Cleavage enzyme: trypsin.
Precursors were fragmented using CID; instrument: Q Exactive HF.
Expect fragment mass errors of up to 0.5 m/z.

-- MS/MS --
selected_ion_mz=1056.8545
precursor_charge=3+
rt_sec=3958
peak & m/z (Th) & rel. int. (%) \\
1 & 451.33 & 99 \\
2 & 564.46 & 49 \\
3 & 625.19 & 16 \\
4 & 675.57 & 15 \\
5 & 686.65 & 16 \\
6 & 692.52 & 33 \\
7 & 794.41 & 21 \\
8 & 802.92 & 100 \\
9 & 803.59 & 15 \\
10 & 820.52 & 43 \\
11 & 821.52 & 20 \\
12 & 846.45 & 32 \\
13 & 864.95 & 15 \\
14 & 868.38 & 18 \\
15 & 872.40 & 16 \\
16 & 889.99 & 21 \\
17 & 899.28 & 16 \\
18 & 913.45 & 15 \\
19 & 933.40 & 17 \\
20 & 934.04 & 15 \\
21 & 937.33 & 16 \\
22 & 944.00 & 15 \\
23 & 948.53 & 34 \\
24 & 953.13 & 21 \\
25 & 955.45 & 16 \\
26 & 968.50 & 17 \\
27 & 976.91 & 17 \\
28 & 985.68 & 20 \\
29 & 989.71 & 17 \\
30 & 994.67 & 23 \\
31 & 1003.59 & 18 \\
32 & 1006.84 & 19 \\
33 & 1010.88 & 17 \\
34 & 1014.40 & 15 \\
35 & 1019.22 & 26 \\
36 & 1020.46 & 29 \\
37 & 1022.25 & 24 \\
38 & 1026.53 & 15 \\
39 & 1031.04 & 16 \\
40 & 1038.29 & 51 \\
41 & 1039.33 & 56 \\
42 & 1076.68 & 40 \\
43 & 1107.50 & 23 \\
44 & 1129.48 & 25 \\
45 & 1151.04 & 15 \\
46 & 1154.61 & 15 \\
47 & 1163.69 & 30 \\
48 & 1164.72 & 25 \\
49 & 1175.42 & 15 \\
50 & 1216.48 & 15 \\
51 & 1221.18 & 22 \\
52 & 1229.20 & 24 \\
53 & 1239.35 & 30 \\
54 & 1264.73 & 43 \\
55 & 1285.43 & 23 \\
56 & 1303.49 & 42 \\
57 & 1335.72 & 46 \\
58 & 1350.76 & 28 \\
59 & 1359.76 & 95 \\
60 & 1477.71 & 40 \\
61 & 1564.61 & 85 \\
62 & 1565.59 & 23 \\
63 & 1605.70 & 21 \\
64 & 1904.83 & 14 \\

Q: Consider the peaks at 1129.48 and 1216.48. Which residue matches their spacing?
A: Gap of 87.00 observed, consistent with residue mass 87.03 for serine (S).

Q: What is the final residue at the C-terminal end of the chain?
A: Lysine, written K.

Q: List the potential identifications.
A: (+304.21)-M(+15.99)AEESSSSSSSSSPTAATSQQQQLK(+304.21)
Probability correct: 0.99

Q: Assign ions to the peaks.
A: 451.33 -> y1, 564.46 -> y2, 692.52 -> y3, 820.52 -> y4, 948.53 -> y5, 1076.68 -> y6, 1163.69 -> y7, 1264.73 -> y8, 1335.72 -> y9, 802.92 -> y12 2+, 846.45 -> y13 2+, 889.99 -> y14 2+, 933.40 -> y15 2+, 976.91 -> y16 2+, 1020.46 -> y17 2+, 1107.50 -> y19 2+, 1151.04 -> y20 2+, 868.38 -> b5, 955.45 -> b6, 1129.48 -> b8, 1216.48 -> b9, 1477.71 -> b12, 1564.61 -> b13, 1904.83 -> b17, 953.13 -> b17 2+, 1003.59 -> b18 2+, 1175.42 -> b21 2+, 1239.35 -> b22 2+, 1359.76 -> b24 2+, 944.00 -> b17-H2O 2+, 994.67 -> b18-H2O 2+, 1038.29 -> b19-H2O 2+, 1303.49 -> b10 or b23 2+, 1350.76 -> b24-H2O 2+ or y24-NH3 2+, 821.52 -> y4 isotope, 1164.72 -> y7 isotope, 1565.59 -> b13 isotope

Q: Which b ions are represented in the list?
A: b5, b6, b8, b9, b12, b13, b17, b18, b21, b22 and b24.

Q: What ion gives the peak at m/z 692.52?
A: That peak, m/z 692.52, is y3: the last 3 residues (QLK), charge 1+.

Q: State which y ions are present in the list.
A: y1, y2, y3, y4, y5, y6, y7, y8, y9, y12, y13, y14, y15, y16, y17, y19 and y20.

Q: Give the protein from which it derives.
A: Cullin-4B (CUL4B, Q13620), residues 134 to 158.